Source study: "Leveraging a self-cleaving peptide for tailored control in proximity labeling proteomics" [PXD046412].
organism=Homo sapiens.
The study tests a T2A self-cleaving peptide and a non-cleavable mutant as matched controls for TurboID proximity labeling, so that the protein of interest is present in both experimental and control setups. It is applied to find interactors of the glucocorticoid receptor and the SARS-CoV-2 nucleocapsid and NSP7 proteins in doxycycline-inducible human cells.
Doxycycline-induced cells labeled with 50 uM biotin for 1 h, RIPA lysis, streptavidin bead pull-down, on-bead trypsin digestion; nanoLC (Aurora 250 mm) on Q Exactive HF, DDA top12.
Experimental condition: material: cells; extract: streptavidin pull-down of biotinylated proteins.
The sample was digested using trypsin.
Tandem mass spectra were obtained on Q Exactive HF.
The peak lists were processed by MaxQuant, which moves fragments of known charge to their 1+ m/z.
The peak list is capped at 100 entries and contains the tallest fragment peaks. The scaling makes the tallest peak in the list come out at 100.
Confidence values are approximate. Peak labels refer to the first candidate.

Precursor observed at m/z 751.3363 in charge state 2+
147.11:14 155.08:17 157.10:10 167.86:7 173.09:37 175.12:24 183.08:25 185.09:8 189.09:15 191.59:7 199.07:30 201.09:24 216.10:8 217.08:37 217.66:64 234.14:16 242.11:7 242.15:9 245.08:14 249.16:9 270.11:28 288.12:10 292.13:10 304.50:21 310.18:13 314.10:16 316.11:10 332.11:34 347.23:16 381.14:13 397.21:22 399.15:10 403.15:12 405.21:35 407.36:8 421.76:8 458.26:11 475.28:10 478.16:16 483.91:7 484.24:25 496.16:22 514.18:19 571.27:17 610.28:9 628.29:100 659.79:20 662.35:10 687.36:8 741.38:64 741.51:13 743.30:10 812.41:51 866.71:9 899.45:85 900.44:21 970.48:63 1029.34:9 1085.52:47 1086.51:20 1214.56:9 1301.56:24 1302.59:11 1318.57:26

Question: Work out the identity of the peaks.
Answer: 147.11 y1 +K, 310.18 y2 +Y, 397.21 y3 +S, 484.24 y4 +S, 571.27 y5 +S, 628.29 y6 +G, 741.38 y7 +L, 812.41 y8 +A, 899.45 y9 +S, 970.48 y10 +A, 1085.52 y11 +D, 1214.56 y12 +E, 201.09 b2 +EA, 288.12 b3 +S, 610.28 y6-H2O, 183.08 b2-H2O, 270.11 b3-H2O, 399.15 b4-H2O, 514.18 b5-H2O, 173.09 a2, 189.09 int. SE-CO, 199.07 int. SE-H2O, 217.08 int. SE, 242.15 int. ALG, 245.08 int. ED, 314.10 int. SED-H2O, 332.11 int. SED, 403.15 int. ASED

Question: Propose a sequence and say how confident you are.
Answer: EASEDASALGSSSYK
How sure: 99%
Also possible: none close

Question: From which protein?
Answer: Probable RNA-binding protein 19 (RBM19, Q9Y4C8), residues 483 to 497.

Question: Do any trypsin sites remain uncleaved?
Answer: Missed sites: 0.

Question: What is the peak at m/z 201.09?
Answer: The peak at m/z 201.09 is b2: the first 2 residues (EA), charge 1+.

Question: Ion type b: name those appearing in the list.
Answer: b2 and b3.